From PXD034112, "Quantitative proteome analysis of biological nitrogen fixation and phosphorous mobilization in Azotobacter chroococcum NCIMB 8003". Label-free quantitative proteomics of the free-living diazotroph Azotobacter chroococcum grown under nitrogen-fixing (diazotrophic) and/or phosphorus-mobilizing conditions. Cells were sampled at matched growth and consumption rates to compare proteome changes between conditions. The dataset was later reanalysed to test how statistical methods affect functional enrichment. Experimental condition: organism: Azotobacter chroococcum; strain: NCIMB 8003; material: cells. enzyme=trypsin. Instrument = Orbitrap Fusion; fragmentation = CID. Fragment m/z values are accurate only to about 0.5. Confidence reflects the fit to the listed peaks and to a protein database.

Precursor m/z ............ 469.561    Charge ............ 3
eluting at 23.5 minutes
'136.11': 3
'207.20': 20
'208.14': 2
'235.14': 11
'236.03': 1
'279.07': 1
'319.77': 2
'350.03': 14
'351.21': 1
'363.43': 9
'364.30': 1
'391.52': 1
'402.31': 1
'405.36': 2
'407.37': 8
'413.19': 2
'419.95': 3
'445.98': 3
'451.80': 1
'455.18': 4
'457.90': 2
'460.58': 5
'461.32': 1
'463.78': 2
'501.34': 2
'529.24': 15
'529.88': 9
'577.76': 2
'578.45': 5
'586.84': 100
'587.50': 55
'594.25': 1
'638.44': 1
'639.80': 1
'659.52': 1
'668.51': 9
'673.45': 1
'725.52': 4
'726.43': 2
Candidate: AYDMIDNHGSRK
Est. probability: 90%
Lower-ranked matches: none
Mods: none
Elemental formula: C58H91N19O20S
Monoisotopic mass: 1405.6408 Da
Bond coverage: 4 of 11
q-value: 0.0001
Order not fixed by the main ion series: M4-I5, D6-K12
Assigned peaks: imm Y at 136.11 | a2 at 207.20 | b2 at 235.14 | b3 or y6 2+ at 350.03 | y7 2+ at 407.37 | y11 3+ at 445.98 | y9 2+ at 529.24 | y10 2+ at 586.84 | y11 2+ at 668.51